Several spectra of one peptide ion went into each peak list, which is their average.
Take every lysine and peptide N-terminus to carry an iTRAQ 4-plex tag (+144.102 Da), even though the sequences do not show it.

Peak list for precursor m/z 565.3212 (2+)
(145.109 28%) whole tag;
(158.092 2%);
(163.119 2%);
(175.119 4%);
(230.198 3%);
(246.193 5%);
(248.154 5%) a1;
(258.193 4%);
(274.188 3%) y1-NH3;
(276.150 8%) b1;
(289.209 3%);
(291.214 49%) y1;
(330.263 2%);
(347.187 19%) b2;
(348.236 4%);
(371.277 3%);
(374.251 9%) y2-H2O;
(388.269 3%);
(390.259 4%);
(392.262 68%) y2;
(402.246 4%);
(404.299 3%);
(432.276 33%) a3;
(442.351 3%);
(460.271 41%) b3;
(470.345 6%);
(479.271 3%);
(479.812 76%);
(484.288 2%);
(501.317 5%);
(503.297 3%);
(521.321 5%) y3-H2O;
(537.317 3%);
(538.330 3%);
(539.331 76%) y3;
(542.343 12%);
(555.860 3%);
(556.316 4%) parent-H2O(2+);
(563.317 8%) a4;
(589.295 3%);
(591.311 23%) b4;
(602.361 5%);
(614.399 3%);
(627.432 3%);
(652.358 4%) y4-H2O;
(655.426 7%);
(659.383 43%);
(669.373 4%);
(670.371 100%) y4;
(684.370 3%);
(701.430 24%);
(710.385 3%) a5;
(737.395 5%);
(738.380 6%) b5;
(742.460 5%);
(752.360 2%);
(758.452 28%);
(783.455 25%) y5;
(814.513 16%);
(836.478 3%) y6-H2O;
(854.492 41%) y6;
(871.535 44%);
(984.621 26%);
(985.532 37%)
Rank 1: MAIMFTK
Assignment confidence: 0.99
Could also be: nothing close
Elemental formula: C46[13C]6H88N10[15N]2O11S2

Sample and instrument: The origin of the sample is Plasmodium falciparum. Fragmented using HCD.